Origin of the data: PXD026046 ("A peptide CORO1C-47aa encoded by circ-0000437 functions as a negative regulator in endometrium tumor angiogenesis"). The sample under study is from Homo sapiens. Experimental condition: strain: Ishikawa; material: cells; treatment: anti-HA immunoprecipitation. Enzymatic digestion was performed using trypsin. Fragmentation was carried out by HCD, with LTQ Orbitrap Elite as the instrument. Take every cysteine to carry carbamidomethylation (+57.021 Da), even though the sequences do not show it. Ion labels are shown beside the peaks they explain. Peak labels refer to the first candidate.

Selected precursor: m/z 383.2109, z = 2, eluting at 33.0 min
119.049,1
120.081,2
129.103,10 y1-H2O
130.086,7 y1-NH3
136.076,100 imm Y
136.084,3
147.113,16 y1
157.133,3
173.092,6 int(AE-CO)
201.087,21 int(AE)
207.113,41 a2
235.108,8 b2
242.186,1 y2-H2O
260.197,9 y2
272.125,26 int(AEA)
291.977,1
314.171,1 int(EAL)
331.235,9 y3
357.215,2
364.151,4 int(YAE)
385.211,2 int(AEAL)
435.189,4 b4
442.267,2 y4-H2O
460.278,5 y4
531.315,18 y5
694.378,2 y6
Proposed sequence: AYAEALK (prob. 99%)
Modifications: none | Explained intensity: 96% | Protein match: Tropomodulin-1 (TMOD1, P28289) | Observed mass: 764.407 Da | Order not fixed by the main ion series: none